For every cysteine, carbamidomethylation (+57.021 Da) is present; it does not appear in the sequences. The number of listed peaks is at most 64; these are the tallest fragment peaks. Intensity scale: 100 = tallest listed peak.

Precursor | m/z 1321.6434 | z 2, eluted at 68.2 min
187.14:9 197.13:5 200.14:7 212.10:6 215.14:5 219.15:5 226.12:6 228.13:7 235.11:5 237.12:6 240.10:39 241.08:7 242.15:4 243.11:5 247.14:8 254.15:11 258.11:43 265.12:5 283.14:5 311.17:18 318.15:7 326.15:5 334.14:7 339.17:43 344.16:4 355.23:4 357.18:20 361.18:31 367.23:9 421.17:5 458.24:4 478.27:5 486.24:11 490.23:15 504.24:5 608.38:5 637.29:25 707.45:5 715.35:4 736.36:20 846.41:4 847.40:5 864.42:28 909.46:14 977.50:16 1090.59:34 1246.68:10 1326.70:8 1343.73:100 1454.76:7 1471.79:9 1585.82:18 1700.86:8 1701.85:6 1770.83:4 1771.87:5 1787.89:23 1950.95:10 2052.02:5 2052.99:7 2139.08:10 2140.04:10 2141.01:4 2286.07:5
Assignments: 361.18 -> y3, 490.23 -> y4, 637.29 -> y5, 736.36 -> y6, 864.42 -> y7, 977.50 -> y8, 1090.59 -> y9, 1246.68 -> y11, 1343.73 -> y12, 1471.79 -> y13, 1585.82 -> y14, 1700.86 -> y15, 1787.89 -> y16, 1950.95 -> y17, 2052.02 -> y18, 258.11 -> b2, 357.18 -> b3, 504.24 -> b4, 344.16 -> y3-17, 846.41 -> y7-18, 847.40 -> y7-17, 1326.70 -> y12-17, 1454.76 -> y13-17, 240.10 -> b2-18, 241.08 -> b2-17, 339.17 -> b3-18, 486.24 -> b4-18, 200.14 -> int(QV-28), 219.15 -> int(VF-28), 226.12 -> int(QP), 228.13 -> int(QV), 235.11 -> int(FS), 237.12 -> int(TY-28), 242.15 -> int(IQ), 243.11 -> int(NQ), 247.14 -> int(VF), 254.15 -> int(PGV), 265.12 -> int(TY), 283.14 -> int(QPG), 334.14 -> int(FEG), 355.23 -> int(LIQ), 367.23 -> int(PGVL), 608.38 -> int(PGVLIQ)
Candidate peptides:
1) EQVFSTYSDNQPGVLIQVFEGER (0.99)
Elemental formula: C117H176N30O40 | Precursor mass error: +2.4 ppm | Intensity explained: 82%

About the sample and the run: Protease used: trypsin. Acquired with HCD fragmentation.